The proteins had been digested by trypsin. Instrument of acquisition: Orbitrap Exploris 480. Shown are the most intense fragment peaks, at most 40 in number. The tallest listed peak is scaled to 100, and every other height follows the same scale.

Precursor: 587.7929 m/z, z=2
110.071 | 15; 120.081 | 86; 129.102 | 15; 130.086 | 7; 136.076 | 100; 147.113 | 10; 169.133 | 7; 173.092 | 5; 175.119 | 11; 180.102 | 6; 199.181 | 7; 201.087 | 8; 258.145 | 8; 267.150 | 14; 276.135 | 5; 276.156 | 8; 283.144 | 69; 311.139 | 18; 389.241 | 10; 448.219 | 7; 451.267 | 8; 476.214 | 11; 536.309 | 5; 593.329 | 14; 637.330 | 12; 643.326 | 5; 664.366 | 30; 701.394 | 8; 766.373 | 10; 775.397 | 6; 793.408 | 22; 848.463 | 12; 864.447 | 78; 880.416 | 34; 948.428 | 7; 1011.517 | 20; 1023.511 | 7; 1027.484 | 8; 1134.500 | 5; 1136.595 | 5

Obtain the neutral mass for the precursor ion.
Result 1173.571 Da; calc: (m/z − 1.00728) × 2.

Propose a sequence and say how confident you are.
YFAEAGFIEK
Reliability: 0.99

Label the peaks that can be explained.
147.113 y1, 276.156 y2, 389.241 y3, 536.309 y4, 593.329 y5, 664.366 y6, 793.408 y7, 864.447 y8, 1011.517 y9, 311.139 b2, 129.102 y1-H2O, 130.086 y1-NH3, 258.145 y2-H2O, 775.397 y7-H2O, 283.144 a2, 173.092 int AE-CO, 201.087 int AE, 276.135 int AGF, 120.081 Imm-F, 136.076 Imm-Y

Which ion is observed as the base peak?
m/z 136.076 is labelled Imm-Y, which refers to the immonium ion of tyrosine.

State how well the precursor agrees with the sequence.
From the calculated m/z, 587.7926, an error of +0.5 ppm follows.